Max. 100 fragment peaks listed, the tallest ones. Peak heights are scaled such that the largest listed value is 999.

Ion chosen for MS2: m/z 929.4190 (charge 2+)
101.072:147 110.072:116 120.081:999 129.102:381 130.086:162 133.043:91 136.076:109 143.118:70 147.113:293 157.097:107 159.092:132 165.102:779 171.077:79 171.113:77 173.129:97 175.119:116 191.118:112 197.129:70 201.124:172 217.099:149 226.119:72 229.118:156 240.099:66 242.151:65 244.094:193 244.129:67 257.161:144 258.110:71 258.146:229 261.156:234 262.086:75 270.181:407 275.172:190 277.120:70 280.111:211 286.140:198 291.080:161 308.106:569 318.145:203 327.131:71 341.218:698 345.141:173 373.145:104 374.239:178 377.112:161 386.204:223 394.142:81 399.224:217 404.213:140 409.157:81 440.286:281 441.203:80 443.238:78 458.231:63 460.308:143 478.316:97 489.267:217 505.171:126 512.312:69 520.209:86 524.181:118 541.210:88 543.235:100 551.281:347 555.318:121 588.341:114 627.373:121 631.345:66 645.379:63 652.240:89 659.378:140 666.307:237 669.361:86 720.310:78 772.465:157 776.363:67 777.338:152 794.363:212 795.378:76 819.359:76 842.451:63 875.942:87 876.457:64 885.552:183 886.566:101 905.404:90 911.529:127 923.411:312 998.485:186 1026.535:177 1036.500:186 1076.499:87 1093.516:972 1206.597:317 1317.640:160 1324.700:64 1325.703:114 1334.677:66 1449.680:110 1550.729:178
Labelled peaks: 147.11 -> y1, 275.17 -> y2, 404.21 -> y3, 551.28 -> y4, 666.31 -> y5, 794.36 -> y6, 923.41 -> y7, 1036.50 -> y8, 1093.52 -> y9, 1206.60 -> y10, 1334.68 -> y11, 1449.68 -> y12, 1550.73 -> y13, 308.11 -> b2, 409.16 -> b3, 524.18 -> b4, 652.24 -> b5, 129.10 -> y1-18, 130.09 -> y1-17, 257.16 -> y2-18, 258.15 -> y2-17, 386.20 -> y3-18, 776.36 -> y6-18, 777.34 -> y6-17, 905.40 -> y7-18, 1076.50 -> y9-17, 1317.64 -> y11-17, 280.11 -> a2, 327.13 -> int(TDQ-18), 345.14 -> int(TDQ), 377.11 -> int(C[+57.0215]TD), 505.17 -> int(C[+57.0215]TDQ), 101.07 -> imm Q, 120.08 -> imm F, 133.04 -> imm C(cam)
Peptide call: FC[+57.0215]TDQLGLEQDFEQK - secure
Mods: carbamidomethylation on C2
Calculated mass: 1856.8251 Da
From protein: Rho GTPase-activating protein 35 (ARHGAP35, Q9NRY4)
Residues: 134-148
Neutral mass: 1856.823 Da

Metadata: Organism: Homo sapiens. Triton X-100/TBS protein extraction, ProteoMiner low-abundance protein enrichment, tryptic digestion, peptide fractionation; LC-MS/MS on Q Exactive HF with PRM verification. Experimental condition: material: liver tissue; method: LC-MS/MS, Q Exactive HF. Acquired with HCD fragmentation.